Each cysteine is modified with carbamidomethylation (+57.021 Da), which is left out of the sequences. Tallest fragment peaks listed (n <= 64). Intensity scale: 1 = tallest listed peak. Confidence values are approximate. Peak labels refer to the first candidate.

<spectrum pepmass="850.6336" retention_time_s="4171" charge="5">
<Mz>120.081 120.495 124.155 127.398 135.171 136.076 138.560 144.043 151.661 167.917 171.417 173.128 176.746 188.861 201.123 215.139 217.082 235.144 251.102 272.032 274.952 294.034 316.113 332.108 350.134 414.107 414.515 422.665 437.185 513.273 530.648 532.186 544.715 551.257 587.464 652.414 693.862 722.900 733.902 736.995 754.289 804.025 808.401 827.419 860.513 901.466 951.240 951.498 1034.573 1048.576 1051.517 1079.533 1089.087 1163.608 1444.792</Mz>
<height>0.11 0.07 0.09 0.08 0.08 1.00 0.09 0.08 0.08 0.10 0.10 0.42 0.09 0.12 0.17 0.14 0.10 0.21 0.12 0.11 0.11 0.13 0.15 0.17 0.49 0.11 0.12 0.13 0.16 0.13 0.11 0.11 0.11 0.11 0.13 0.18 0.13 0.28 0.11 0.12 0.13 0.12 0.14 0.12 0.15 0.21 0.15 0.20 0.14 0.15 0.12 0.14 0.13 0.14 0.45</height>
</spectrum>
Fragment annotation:
652.41,y_6+
860.51,y_8+ +HA
1034.57,y_10+ +SS
1163.61,y_11+ +E
1444.79,y_14+ +PAL
722.90,y_14++
350.13,b_3+ +ADY
316.11,internal DEA
332.11,internal TDD
120.08,immonium F
136.08,immonium Y
Top hit: ADYVSITDDEALEAFKTLCLHEGIIPALESSHALAHALK (uncertain)
Measured neutral mass: 4248.132 Da

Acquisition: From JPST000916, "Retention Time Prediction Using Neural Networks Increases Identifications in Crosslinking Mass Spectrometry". The biological source of the sample is Escherichia coli. The sample: material: Fanconi anaemia monoubiquitin ligase complex; extract: SCX fractionation; fraction: SCX 25 to 28. Digestion: trypsin. Acquisition instrument: Q Exactive.